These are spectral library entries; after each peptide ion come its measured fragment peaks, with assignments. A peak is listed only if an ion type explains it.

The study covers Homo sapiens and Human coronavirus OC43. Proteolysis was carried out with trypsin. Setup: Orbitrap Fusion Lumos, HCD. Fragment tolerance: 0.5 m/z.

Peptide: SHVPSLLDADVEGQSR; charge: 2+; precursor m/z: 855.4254
197.2=3 [a2] 225.1=69 [b2] 296.1=2 [a3] 306.2=8 [b3-H2O] 324.2=68 [b3]
447.2=6 [y4] 490.3=13 [b5-H2O] 491.3=5 [b5-H2O iso1] 559.2=3 [y5-NH3] 621.2=4 [b6]
675.2=10 [y6] 676.2=2 [y6 iso1] 693.8=9 [y13(2+)] 743.5=3 [y14(2+)] 790.2=3 [y7]
861.3=11 [y8] 862.3=3 [y8 iso1] 976.4=8 [y9] 977.3=2 [y9 iso1] 1089.6=10 [y10]
1202.6=2 [y11] 1289.6=6 [y12] 1369.6=2 [y13-NH3] 1386.7=100 [y13] 1387.8=51 [y13 iso1]
1485.8=8 [y14] 1486.7=4 [y14 iso1]
Estimated confidence: firm, 99%

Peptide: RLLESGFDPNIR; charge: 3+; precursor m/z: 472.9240
129.1=24 [a1] 157.1=10 [y1-H2O] 175.1=38 [y1] 250.2=27 [y4(2+)] 270.2=26 [b2]
288.1=10 [y2] 383.3=16 [b3] 402.2=14 [y3] 482.3=7 [y4-NH3] 499.2=100 [y4]
500.2=23 [y4 iso1] 512.3=20 [b4] 599.2=11 [b5] 614.3=21 [y5] 615.4=7 [y5 iso1]
638.3=8 [b6-H2O] 656.3=53 [b6] 803.4=9 [b7] 918.3=11 [b8]
Estimated confidence: firm, 99%

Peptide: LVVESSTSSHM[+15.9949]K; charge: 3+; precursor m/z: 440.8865
129.1=12 [y1-H2O] 147.1=11 [y1] 185.2=100 [a2] 213.1=32 [b2] 294.2=17 [y2 or b3-H2O]
312.3=10 [b3] 354.0=10 [y6(2+)] 370.4=9 [y10(3+)] 397.3=10 [y7(2+)] 423.1=22 [b4-H2O]
431.3=14 [y3] 505.4=17 [y9(2+) or b10-H2O(2+)] 554.8=9 [y10(2+)] 605.2=18 [y5] 706.2=19 [y6]
793.3=16 [y7] 880.4=44 [y8] 881.4=13 [y8 iso1]
Estimated confidence: firm, 99%

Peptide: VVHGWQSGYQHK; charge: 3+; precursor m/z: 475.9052
129.0=64 [y1-H2O] 136.1=100 [imm(Y)] 147.1=63 [y1] 159.1=42 [imm(W)] 171.1=80 [a2]
199.2=28 [b2] 284.2=54 [y2] 336.2=37 [b3] 375.2=29 [b4-H2O] 393.2=46 [b4]
575.2=39 [y4] 614.5=90 [y10(2+)] 632.2=64 [y5] 719.3=92 [y6] 720.3=42 [y6 iso1]
Estimated confidence: firm, 99%